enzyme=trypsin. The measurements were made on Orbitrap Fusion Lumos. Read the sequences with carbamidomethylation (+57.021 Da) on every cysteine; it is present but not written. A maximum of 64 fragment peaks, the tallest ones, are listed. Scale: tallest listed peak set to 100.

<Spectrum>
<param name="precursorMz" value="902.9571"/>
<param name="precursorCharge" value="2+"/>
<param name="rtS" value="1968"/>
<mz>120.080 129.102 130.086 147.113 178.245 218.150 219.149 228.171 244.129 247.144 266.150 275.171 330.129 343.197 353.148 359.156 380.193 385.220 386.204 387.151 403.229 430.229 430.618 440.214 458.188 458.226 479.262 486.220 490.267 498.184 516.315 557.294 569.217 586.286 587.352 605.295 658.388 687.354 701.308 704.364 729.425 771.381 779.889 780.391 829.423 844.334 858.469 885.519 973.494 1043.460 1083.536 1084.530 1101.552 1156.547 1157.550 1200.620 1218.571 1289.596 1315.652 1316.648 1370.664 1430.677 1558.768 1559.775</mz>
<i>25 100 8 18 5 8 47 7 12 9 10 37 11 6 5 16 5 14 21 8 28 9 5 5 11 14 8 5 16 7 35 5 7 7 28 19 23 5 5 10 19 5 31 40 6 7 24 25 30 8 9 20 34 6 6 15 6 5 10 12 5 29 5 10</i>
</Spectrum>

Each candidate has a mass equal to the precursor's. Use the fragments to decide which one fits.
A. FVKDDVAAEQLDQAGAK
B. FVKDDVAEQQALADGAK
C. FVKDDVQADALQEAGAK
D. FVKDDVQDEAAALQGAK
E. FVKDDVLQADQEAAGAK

Answer: D
Counting the matched b and y ions gives 14 for A, 14 for B, 15 for C, 23 for D and 14 for E.

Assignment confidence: secure
Labelled peaks:
y1 +K	147.113
y2 +A	218.150
y3 +G	275.171
y4 +Q	403.229
y5 +L	516.315
y6 +A	587.352
y7 +A	658.388
y8 +A	729.425
y9 +E	858.469
y10 +D	973.494
y11 +Q	1101.552
y12 +V	1200.620
y13 +D	1315.652
y14 +D	1430.677
y15 +K	1558.768
y15++	779.889
y16++ +V	829.423
b2 +FV	247.144
b4 +KD	490.267
b5 +D	605.295
b6 +V	704.364
b11	1218.571
b12 +A	1289.596
y1-H2O	129.102
y1-NH3	130.086
y4-H2O	385.220
y4-NH3	386.204
y11-H2O	1083.536
y11-NH3	1084.530
y15-NH3++	771.381
a2	219.149
VK internal	228.171
KD internal	244.129
DDV internal	330.129
VKD internal	343.197
KDD internal	359.156
DEAA internal	387.151
DDVQ internal	458.188
VKDD internal	458.226
imm. F	120.080
y15++ M+1	780.391
y13 M+1	1316.648